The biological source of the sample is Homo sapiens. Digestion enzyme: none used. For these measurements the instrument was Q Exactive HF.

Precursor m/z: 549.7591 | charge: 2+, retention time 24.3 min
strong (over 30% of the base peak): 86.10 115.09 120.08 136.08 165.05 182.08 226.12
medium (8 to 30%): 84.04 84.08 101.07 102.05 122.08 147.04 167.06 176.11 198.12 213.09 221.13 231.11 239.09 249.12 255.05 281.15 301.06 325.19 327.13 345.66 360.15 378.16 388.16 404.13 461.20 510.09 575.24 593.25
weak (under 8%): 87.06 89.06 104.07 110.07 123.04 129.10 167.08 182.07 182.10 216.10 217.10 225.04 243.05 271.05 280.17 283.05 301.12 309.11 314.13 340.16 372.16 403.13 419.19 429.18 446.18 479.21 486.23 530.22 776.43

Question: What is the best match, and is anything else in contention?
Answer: FTETNPQVY (secure)

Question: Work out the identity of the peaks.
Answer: 182.08 (y1), 136.08 (immonium Y), 120.08 (immonium F), 221.13 (a2), 84.04 (immonium E-H2O), 101.07 (immonium Q), 249.12 (b2), 231.11 (b2-H2O), 575.24 (b5-H2O), 360.15 (b3-H2O), 325.19 (int PQV), 102.05 (immonium E), 281.15 (y2), 593.25 (b5), 461.20 (b4-H2O), 378.16 (b3), 340.16 (int NPQ), 87.06 (immonium N), 479.21 (b4), 446.18 (int TETN)

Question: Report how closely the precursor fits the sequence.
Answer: Calculated m/z 549.7587 implies an error of +0.6 ppm.

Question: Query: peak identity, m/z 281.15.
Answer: That's y2 at m/z 281.15, in other words the last 2 residues (VY), charge 1+.